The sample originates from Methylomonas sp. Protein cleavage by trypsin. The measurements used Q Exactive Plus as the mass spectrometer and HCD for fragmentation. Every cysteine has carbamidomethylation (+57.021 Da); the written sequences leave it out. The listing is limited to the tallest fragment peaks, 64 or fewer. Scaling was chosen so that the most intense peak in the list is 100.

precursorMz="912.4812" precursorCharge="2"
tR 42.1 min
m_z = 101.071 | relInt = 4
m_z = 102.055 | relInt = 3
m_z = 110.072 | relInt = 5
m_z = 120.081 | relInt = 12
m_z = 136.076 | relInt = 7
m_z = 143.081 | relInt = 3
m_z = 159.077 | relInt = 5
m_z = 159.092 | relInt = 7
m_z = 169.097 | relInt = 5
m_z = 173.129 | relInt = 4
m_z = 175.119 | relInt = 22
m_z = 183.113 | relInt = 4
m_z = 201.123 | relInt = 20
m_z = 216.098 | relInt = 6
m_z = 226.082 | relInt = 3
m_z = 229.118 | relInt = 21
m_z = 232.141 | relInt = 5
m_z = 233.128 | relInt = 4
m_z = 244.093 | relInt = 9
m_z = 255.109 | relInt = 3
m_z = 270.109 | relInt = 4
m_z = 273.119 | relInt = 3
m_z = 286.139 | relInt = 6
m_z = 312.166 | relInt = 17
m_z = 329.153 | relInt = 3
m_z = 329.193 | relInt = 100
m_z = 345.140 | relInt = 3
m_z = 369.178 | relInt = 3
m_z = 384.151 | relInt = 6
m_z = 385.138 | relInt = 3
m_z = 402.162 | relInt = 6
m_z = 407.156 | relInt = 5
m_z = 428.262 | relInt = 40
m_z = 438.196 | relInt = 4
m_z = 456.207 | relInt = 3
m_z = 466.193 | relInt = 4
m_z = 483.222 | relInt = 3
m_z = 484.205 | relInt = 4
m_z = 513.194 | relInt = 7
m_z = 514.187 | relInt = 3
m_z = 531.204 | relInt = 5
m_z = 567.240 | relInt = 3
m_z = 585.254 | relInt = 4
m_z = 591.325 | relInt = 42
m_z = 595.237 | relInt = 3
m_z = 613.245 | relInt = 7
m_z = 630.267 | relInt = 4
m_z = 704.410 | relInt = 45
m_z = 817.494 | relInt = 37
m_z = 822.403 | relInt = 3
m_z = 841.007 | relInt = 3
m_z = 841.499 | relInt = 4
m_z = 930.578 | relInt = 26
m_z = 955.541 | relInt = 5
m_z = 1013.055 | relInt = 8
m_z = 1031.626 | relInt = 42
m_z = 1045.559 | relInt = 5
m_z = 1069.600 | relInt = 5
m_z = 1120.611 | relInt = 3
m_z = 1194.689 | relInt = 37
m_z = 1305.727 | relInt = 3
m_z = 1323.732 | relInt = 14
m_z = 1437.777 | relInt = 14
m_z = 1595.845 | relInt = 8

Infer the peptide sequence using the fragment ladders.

The neutral mass is 1822.948 Da for the 2+ precursor at m/z 912.4812.

y ladder, starting at 19.018 for water plus a proton, read from the C-terminus:
y1 175.119: +156.101 = R
y2 232.141: +57.022 = G
y3 329.193: +97.052 = P
y4 428.262: +99.069 = V
y5 591.325: +163.063 = Y
y6 704.410: +113.085 = L/I
y7 817.494: +113.084 = L/I
y8 930.578: +113.084 = L/I
y9 1031.626: +101.048 = T
y10 1194.689: +163.063 = Y
y11 1323.732: +129.043 = E
y12 1437.777: +114.045 = N
y14 1595.845: +158.068 = possibly A + S, or G + T (order not shown)
Between the last y ion and the whole peptide (MH+): 228.11 = possibly D + L/I, or E + V, or M + P (order not shown)

b series, reading in from the N-terminus, initial value a proton (1.007):
b2 229.118: +228.111 = possibly D + L/I, or E + V, or M + P (order not shown)
b3 286.139: +57.021 = G
b? 630.267: +344.128 = residues not identified by this step

Given the precursor mass, the b ion at 286.139 and the y ion at 1437.777 break bonds that are 101.05 apart: T

Result: [228.111 Da]GTNEYTLLLYVPGR, incomplete where a mass is shown. I and L are not distinguished.

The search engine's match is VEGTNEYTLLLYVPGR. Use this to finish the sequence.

228.111 Da is VE, whose residues add up to 228.111.
The whole peptide comes to 1822.947 Da, against 1822.948 measured.

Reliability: 0.99
Interpreted peaks: y1 175.119, y2 232.141, y3 329.193, y4 428.262, y5 591.325, y6 704.410, y7 817.494, y8 930.578, y9 1031.626, y10 1194.689, y11 1323.732, y12 1437.777, y14 1595.845, b2 229.118, b3 286.139, b6 630.267, y3-NH3 312.166, y11-H2O 1305.727, b4-H2O 369.178, b5-H2O 483.222, b5-NH3 484.205, b6-NH3 613.245, a2 201.123, int(GT) 159.077, int(TN) 216.098, int(NE-H2O) 226.082, int(NE) 244.093, int(GTN-H2O) 255.109, int(GTN) 273.119, int(TNE) 345.140, int(EGTN) 402.162, int(NEY) 407.156, E immonium 102.055, Y immonium 136.076